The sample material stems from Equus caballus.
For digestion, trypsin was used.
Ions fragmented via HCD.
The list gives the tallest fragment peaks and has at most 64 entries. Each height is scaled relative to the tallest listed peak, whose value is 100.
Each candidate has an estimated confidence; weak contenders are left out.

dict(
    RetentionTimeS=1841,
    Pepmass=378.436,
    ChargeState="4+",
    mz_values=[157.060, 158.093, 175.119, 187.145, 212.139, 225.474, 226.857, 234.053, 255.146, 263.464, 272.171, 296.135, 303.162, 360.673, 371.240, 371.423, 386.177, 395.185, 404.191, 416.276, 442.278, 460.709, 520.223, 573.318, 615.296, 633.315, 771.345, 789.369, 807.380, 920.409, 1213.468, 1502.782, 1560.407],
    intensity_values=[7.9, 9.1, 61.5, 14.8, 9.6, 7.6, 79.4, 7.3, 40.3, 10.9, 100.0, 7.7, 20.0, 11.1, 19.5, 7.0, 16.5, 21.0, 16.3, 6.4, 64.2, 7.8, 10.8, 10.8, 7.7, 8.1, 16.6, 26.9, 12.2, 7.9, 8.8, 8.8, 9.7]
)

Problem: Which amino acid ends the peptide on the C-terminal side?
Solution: The residue is arginine (R).

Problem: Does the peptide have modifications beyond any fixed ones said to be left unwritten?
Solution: No, none.

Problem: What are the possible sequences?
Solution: SAHHSLSSMMAVPR [0.99]

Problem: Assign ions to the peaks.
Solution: 158.093 -> y(1)-NH3 | 175.119 -> y(1) | 255.146 -> y(2)-NH3 | 272.171 -> y(2) | 296.135 -> b(3) | 360.673 -> b(7)(2+) | 371.240 -> y(3) | 395.185 -> b(8)-H2O(2+) | 404.191 -> b(8)(2+) | 442.278 -> y(4) | 460.709 -> b(9)-H2O(2+) | 520.223 -> b(5) | 573.318 -> y(5) | 615.296 -> b(6)-H2O | 633.315 -> b(6) | 789.369 -> b(8)-H2O | 807.380 -> b(8) | 920.409 -> b(9)-H2O

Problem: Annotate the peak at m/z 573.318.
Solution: The peak at m/z 573.318 is assigned to y(5), which represents the last 5 residues (MAVPR), charge 1+.

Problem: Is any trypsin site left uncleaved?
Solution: It has none.

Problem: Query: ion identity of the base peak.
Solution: The signal at m/z 272.171 corresponds to y(2), namely the last 2 residues (PR), charge 1+.